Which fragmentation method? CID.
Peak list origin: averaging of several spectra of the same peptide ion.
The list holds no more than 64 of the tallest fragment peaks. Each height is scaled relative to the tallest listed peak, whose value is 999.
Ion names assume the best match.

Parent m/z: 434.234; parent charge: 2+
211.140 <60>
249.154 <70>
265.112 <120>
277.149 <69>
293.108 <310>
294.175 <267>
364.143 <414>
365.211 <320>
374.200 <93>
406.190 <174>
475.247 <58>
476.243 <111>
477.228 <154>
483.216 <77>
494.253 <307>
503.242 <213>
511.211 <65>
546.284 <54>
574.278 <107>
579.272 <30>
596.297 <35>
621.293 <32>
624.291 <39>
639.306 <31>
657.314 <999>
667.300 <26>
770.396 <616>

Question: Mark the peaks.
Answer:
294.175 y2
365.211 y3
494.253 y4
657.314 y5
770.396 y6
211.140 b2
374.200 b3
503.242 b4
574.278 b5
277.149 y2-NH3
476.243 y4-H2O
477.228 y4-NH3
639.306 y5-H2O
475.247 a4
546.284 a5
265.112 YE-CO internal
293.108 YE internal
364.143 YEA internal
406.190 IYE internal
511.211 YEAF internal

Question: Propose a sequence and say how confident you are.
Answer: PIYEAFK
Estimated probability: 0.99

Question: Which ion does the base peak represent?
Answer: Ion: y5. m/z: 657.314. Corresponds to the last 5 residues (YEAFK), charge 1+.

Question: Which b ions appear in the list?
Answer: b2, b3, b4 and b5.

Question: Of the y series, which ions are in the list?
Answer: y2, y3, y4, y5 and y6.